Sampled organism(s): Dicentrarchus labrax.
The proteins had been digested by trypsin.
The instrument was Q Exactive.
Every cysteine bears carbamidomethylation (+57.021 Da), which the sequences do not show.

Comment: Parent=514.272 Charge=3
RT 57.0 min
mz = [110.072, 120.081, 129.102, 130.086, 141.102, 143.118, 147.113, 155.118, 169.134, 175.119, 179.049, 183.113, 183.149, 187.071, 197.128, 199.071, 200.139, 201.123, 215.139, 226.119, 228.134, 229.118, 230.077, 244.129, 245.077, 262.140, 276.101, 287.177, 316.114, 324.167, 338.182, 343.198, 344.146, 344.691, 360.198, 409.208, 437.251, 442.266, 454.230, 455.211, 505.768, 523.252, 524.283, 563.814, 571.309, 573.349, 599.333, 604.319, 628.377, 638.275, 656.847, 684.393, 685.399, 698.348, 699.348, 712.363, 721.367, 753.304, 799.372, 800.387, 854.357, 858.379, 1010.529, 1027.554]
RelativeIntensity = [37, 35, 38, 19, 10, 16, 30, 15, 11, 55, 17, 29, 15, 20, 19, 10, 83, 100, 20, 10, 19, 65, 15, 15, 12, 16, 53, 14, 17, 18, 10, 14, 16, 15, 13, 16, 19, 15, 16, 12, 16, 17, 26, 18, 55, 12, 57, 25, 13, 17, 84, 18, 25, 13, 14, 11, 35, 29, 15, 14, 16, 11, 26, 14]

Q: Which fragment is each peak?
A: 175.119 is y1 +R, 573.349 is y4 +RLE, 287.177 is y4++, 344.691 is y5++ +D, 409.208 is y6++ +E, 1027.554 is y8 +PL, 563.814 is y9++ +V, 599.333 is y10++ +A, 656.847 is y11++ +D, 721.367 is y12++ +E, 229.118 is b2 +VE, 344.146 is b3 +D, 800.387 is y6-NH3, 1010.529 is y8-NH3, 505.768 is y8-NH3++, 712.363 is y12-H2O++, 201.123 is a2, 316.114 is internal EDA, 455.211 is internal PLED

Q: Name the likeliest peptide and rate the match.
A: VEDAVPLEDRLER (confidence 0.99)
Another precursor seems to contribute: KDVVELTDDNFDK, 3+, precursor 513.25. Ions: 147.113 is y1, 244.129 is b2, 262.140 is y2, 343.198 is b3, 442.266 is b4, 523.252 is y4, 571.309 is b5, 638.275 is y5, 684.393 is b6, 753.304 is y6, 854.357 is y7